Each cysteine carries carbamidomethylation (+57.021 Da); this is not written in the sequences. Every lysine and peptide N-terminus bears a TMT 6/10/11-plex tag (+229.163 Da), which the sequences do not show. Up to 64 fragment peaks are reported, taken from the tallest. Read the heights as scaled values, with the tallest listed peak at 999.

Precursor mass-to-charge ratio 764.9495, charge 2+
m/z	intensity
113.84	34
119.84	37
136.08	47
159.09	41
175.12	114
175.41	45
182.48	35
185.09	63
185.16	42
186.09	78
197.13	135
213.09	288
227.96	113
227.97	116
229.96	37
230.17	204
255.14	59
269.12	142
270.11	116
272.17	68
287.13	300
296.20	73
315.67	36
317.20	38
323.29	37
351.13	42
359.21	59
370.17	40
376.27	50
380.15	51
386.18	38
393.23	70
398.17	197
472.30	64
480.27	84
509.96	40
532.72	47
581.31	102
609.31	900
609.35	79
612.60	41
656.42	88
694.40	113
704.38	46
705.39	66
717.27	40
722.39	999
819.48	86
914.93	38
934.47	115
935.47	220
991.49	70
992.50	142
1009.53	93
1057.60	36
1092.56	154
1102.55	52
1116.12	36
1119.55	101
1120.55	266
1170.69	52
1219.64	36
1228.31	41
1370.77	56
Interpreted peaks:
- 175.12: y1+ +R
- 272.17: y2+ +P
- 1057.60: y9+
- 1170.69: y10+ +L
- 359.21: b1+ +E
- 472.30: b2+ +L
- 656.42: b4+ +LA
- 819.48: b5+ +Y
- 255.14: y2-NH3+
- 136.08: immonium Y
- 230.17: whole tag
Possible identities:
1. ELLAYPEVIPR (fairly confident)
Mods: only the fixed ones
Precursor mass error: -1.3 ppm
Matched intensity: 12%
Backbone bonds with an ion: 6 of 10
Neutral mass: 1527.884 Da

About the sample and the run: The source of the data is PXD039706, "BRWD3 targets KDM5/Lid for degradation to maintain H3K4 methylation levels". The sample was taken from Drosophila melanogaster. Sample conditions: material: embryos; time: 18-24 h after egg laying; extract: anti-HA immunoprecipitation; mixed conditions: BRWD3-HA IP and Oregon-R control IP, 3 replicates each. Cleaved with trypsin. Instrument used: Orbitrap Fusion. Fragmentation used: HCD.